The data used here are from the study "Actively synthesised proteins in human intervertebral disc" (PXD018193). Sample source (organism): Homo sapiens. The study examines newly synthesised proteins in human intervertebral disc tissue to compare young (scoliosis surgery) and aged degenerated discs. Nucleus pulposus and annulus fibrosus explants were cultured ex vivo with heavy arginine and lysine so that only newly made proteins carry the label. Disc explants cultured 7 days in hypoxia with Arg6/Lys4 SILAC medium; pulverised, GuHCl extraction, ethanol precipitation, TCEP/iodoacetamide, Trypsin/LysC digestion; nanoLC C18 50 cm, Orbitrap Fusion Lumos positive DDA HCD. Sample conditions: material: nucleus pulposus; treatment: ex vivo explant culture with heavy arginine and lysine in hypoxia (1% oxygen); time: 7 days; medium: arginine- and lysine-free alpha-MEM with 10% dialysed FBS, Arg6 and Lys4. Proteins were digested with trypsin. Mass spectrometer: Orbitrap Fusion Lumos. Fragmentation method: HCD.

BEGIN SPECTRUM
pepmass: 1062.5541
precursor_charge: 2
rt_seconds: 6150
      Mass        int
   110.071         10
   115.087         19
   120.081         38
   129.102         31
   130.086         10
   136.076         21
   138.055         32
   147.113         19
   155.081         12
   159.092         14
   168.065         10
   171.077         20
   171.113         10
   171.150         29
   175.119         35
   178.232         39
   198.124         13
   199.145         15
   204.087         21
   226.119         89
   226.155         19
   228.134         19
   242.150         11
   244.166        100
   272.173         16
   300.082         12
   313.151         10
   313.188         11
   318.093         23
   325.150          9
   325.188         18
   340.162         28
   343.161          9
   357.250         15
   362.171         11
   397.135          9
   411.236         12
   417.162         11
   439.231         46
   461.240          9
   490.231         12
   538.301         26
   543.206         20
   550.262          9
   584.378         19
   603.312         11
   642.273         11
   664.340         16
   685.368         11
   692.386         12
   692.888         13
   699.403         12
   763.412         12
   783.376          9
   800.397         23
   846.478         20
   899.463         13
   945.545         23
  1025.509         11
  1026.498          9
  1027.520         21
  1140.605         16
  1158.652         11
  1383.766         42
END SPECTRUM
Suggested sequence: VVNN(+0.98)SPQ(+0.98)PQNVVFDVQIPK - 0.80 or VVN(+0.98)N(+0.98)SPQPQNVVFDVQIPK - 0.10
The site of the modification is ambiguous.
Protein match: Inter-alpha-trypsin inhibitor heavy chain H2 (ITIH2, P19823)
Location: 94-112
Precursor neutral mass: 2123.094 Da
Fragment annotation (top candidate): 244.166 (y2) | 439.231 (int PQNV) | 1383.766 (y12) | 120.081 (immonium F) | 129.102 (y1-H2O) | 171.150 (a2) | 340.162 (int PQN) | 538.301 (int PQNVV) | 945.545 (y8) | 846.478 (y7) | 226.155 (y2-H2O) | 584.378 (y5) | 147.113 (y1) | 199.145 (b2) | 357.250 (y3) | 692.888 (y12++ isotope) | 699.403 (y6) | 692.386 (y12++) | 490.231 (int FDVQ) | 1158.652 (y10) | 313.188 (b3) | 362.171 (int VFD) | 685.368 (int PQNVVF) | 130.086 (y1-NH3) | 343.161 (int DVQ) | 461.240 (int VVFD)